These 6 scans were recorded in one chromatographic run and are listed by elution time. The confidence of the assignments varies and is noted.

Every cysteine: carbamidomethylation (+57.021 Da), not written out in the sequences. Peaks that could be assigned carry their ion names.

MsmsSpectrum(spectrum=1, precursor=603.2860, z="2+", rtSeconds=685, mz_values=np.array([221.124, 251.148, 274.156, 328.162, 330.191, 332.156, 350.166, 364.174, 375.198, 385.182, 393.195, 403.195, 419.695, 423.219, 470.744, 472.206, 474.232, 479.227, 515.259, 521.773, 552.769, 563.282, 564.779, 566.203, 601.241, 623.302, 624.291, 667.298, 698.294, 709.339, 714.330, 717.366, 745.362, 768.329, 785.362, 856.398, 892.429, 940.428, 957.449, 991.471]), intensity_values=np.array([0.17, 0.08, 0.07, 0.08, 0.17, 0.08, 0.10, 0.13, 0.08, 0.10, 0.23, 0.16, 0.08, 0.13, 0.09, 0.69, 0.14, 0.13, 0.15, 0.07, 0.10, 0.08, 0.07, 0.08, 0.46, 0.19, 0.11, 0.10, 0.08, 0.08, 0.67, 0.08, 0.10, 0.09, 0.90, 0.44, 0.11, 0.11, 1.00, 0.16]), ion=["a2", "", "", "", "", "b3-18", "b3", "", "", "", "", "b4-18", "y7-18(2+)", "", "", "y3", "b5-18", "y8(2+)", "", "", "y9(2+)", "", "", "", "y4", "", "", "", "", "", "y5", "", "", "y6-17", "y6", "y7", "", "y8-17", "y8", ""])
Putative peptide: TFTAALEHCR (confidence 99%)

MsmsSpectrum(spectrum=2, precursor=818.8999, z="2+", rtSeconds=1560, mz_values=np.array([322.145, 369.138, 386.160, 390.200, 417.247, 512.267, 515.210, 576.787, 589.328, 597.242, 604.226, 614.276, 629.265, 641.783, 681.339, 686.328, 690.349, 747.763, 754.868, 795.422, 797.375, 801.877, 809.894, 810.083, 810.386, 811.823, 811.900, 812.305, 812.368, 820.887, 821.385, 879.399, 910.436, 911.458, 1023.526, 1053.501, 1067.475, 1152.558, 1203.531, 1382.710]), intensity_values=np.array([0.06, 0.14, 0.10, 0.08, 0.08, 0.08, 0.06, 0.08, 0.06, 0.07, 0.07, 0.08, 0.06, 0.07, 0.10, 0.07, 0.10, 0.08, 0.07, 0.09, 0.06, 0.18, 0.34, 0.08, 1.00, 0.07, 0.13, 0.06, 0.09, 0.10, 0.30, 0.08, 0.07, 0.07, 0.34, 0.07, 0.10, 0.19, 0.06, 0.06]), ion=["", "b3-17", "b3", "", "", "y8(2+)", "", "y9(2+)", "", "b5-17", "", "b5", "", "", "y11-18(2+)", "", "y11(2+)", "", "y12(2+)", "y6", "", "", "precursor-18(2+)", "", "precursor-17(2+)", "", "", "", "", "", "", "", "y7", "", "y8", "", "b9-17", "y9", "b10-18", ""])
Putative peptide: QEQVELDQNHLQR (confidence 99%)

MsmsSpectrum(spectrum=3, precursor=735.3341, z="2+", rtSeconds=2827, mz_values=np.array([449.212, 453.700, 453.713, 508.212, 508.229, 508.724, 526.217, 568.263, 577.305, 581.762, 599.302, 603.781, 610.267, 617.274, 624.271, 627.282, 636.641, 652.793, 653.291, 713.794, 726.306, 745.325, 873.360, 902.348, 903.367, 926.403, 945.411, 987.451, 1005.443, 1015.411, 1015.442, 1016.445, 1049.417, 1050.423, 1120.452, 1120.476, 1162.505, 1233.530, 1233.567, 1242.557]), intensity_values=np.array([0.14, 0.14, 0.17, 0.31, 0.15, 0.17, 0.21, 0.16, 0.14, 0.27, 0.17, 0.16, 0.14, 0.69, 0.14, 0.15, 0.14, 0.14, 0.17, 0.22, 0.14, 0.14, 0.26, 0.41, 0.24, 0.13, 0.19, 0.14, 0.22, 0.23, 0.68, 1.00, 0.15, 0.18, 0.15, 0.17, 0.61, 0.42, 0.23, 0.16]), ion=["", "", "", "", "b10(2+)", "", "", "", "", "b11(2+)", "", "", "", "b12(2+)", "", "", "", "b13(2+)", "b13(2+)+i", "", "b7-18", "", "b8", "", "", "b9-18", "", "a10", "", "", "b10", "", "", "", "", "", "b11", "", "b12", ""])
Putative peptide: IDYGTGHEAAFAAF (confidence 45%)

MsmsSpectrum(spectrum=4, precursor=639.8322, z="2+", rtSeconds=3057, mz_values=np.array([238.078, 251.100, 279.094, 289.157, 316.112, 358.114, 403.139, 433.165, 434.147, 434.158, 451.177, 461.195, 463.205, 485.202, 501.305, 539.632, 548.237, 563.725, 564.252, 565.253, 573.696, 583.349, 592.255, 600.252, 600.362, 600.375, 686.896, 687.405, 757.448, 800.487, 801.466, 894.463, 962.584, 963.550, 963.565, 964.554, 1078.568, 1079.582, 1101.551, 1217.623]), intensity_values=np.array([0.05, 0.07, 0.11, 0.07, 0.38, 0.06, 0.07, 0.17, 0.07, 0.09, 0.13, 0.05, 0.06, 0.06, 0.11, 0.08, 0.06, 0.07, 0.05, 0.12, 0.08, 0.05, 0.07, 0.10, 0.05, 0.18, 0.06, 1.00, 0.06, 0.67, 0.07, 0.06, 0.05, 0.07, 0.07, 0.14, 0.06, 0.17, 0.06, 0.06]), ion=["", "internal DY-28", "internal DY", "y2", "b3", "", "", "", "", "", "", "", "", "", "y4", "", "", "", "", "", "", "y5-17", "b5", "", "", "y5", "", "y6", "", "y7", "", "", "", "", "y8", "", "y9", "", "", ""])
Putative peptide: AEDYLSVVLNR (confidence 99%)

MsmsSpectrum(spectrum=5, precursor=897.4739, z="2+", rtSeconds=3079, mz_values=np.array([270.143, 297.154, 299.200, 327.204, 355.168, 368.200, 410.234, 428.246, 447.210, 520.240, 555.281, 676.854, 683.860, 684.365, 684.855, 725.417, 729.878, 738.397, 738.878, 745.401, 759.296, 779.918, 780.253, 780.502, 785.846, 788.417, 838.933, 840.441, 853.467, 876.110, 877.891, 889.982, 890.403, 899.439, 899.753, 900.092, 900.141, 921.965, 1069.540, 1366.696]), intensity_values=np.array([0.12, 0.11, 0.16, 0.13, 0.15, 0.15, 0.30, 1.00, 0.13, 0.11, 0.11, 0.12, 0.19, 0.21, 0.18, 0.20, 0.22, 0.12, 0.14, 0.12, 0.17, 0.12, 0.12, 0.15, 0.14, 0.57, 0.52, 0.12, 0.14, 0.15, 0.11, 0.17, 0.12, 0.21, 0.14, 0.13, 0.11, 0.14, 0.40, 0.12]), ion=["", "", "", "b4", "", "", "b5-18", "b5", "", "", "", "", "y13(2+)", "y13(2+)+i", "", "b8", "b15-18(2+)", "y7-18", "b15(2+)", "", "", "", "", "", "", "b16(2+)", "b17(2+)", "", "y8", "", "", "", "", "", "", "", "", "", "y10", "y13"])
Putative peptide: VGGLTPSLSEPHSTLVTV (confidence 90%)

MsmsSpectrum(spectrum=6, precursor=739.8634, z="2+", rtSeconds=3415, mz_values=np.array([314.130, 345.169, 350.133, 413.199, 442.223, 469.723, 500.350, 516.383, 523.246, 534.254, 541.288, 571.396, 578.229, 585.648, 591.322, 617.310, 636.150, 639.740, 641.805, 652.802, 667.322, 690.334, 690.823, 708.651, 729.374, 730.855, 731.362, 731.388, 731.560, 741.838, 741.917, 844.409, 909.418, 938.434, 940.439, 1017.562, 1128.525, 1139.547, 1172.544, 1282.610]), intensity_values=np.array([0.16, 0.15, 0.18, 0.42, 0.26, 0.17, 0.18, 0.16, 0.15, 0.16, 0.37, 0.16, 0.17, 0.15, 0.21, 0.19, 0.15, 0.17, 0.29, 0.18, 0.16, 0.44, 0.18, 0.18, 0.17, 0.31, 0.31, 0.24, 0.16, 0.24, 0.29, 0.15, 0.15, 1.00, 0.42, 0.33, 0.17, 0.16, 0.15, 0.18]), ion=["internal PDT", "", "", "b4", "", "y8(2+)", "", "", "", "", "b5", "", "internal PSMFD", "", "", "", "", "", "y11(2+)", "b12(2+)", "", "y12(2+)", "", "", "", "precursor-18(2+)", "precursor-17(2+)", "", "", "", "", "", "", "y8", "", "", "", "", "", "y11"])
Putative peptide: VPDTKPSMFDVSR (confidence 40%)

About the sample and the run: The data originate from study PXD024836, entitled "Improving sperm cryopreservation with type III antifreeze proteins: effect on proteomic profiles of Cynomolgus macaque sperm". Recorded for this sample: organism: Macaca fascicularis; material: sperm. Enzyme used for proteolysis: trypsin. The instrument used was timsTOF Pro.